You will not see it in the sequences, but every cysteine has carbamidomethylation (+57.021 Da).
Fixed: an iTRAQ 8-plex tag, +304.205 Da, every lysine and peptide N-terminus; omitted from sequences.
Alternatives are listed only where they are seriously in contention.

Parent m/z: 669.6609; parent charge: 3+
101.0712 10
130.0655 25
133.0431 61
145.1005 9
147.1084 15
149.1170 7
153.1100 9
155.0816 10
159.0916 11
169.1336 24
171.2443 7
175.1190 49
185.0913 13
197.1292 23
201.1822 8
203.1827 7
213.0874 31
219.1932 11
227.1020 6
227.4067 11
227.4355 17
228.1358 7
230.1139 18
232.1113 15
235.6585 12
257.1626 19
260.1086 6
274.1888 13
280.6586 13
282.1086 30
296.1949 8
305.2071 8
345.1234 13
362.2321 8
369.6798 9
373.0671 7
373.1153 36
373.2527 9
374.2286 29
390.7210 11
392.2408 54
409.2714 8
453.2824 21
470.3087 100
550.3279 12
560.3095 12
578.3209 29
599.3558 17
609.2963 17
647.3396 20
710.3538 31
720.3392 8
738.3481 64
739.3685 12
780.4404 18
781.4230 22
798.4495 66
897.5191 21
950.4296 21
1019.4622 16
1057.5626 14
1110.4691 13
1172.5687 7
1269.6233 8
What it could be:
#1 SWCPDCVQAEPVVR: very high, 99%
Error: -2.4 ppm; Intensity explained: 72%; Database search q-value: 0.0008; Protein: Thioredoxin domain-containing protein 17 (TXNDC17, A0A452E8Q5); Position in protein: 41-54; Organism: Capra hircus; Measured neutral mass: 2005.961 Da
Ions assigned: 101.0712 [immonium Q], 133.0431 [immonium C(cam)], 159.0916 [immonium W], 169.1336 [PV-CO internal], 175.1190 [y1], 185.0913 [PD-CO internal], 197.1292 [PV internal], 213.0874 [PD internal], 227.1020 [EP internal], 228.1358 [VQ internal], 232.1113 [CV-CO internal], 235.6585 [y4++], 257.1626 [y2-NH3], 260.1086 [CV internal], 274.1888 [y2], 296.1949 [PVV internal], 373.1153 [CPD internal], 373.2527 [y3], 390.7210 [y7-H2O++], 392.2408 [b1], 453.2824 [y4-NH3], 470.3087 [y4], 550.3279 [a2], 560.3095 [b2-H2O], 578.3209 [b2], 599.3558 [y5], 710.3538 [a3], 720.3392 [b3-H2O], 738.3481 [b3], 780.4404 [y7-H2O], 781.4230 [y7-NH3], 798.4495 [y7], 897.5191 [y8], 950.4296 [b5], 1057.5626 [y9], 1110.4691 [b6], 1172.5687 [y10], 1269.6233 [y11]

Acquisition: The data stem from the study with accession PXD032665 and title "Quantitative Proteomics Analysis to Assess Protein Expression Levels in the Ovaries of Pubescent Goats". The sample material stems from Capra hircus. Conditions of this sample: strain: Anhui white goat; material: ovary; itraq mix: prepubertal and pubertal ovaries. Digestion enzyme: trypsin. Which instrument? Q Exactive HF.